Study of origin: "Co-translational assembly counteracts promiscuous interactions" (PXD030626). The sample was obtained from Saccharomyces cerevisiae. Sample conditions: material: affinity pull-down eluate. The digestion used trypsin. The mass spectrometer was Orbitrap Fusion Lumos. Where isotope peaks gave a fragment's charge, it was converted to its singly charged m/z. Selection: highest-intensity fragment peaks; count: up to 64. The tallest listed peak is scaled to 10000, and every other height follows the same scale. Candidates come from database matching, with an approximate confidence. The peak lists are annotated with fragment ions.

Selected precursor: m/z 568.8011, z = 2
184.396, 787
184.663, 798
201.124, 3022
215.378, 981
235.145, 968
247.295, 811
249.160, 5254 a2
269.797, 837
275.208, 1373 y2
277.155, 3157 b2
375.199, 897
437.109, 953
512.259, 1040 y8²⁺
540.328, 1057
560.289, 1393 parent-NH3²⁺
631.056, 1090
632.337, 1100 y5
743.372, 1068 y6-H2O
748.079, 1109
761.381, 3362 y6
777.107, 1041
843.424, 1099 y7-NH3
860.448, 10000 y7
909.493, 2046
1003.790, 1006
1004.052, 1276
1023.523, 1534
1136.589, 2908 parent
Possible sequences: {"LYVENQDKK": 0.99}
Modified residues: none; Elemental formula: C50H81N13O17; Precursor mass error: +0.3 ppm; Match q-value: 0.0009; Species: Saccharomyces cerevisiae; Order not shown by the fragments: N5-D7